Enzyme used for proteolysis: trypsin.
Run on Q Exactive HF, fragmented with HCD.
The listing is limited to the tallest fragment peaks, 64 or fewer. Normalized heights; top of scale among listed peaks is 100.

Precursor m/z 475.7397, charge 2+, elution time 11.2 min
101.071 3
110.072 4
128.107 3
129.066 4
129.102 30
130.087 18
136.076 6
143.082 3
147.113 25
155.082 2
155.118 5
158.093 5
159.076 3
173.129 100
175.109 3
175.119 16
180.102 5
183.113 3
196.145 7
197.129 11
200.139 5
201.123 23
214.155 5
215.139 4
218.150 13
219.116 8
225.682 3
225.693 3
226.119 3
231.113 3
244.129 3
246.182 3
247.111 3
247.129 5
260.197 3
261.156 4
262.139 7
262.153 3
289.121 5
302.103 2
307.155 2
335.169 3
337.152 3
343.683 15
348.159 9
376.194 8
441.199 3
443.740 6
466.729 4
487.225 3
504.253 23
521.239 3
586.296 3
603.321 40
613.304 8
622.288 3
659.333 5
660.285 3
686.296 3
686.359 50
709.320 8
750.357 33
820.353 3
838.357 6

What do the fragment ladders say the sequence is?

The precursor ion (m/z 475.7397, charge 2+) has a neutral mass of 949.465 Da.

y ions read from the C-terminal end; the starting point is water plus a proton (19.018):
y1 175.119: +156.101 = R
y2 262.153: +87.034 = S
y3 376.194: +114.041 = N
y4 504.253: +128.059 = Q
y5 603.321: +99.068 = V
y6 750.357: +147.036 = M(+15.99)
Interval from the last y ion to the full peptide (MH+): 200.12 = a gap that fits L/I + S, or T + V (order open)

b ladder, read from the N-terminal end, beginning with a proton (1.007):
b2 201.123: +200.116 = a gap that fits L/I + S, or T + V (order open)
b3 348.159: +147.036 = M(+15.99)

Result: (200.116 Da)M[Oxidation]VQNSR, incomplete where a mass is shown.

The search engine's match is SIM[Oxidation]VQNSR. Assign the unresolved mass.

SI accounts for the 200.116 gap (calc. 200.116).
Peptide mass: 949.465 Da (calculated).

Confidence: 99%
Identified fragments:
y_1 +R	175.119
y_2 +S	262.153
y_3 +N	376.194
y_4 +Q	504.253
y_5 +V	603.321
y_6 +M[Oxidation]	750.357
b_2 +SI	201.123
b_3 +M[Oxidation]	348.159
y_1-NH3	158.093
y_4-NH3	487.225
y_5-NH3	586.296
y_6-CH4SO	686.359
b_2-H2O	183.113
a_2	173.129
precursor-CH4SO++	443.740
int M[Oxidation]V-CO	219.116
int M[Oxidation]V	247.111
immonium Q	101.071